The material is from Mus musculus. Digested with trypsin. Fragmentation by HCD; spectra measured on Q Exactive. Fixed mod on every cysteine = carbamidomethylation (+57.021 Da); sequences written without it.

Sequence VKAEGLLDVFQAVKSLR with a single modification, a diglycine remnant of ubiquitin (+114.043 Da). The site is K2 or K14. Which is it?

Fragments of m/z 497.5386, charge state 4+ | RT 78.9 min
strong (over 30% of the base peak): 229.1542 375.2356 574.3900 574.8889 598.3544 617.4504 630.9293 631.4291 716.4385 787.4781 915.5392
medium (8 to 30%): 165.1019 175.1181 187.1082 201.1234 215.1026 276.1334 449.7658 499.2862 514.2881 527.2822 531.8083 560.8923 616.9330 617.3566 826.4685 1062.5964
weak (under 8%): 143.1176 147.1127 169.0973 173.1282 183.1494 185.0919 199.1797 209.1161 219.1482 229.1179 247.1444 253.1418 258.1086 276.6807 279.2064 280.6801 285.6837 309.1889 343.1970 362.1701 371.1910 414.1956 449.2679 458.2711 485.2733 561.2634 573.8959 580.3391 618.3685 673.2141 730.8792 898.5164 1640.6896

VKAEGLLDVFQAVK(+114.04)SLR, with K14 as the site. The site that agrees with b6 at 598.3544, y6 at 787.4781 and y7 at 915.5392 is K14 and not K2.

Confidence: very strong, 99%
Fragment assignments: 787.4781 (y6), 598.3544 (b6), 915.5392 (y7), 375.2356 (y3), 716.4385 (y5), 1062.5964 (y8), 449.7658 (y7-17(2+)), 175.1181 (y1), 531.8083 (y8(2+)), 826.4685 (b8), 449.2679 (y7-18(2+)), 898.5164 (y7-17), 258.1086 (int(AEG)), 371.1910 (int(AEGL)), 580.3391 (b6-18), 458.2711 (y7(2+)), 309.1889 (y4(2+)), 485.2733 (b5), 362.1701 (int(DVF))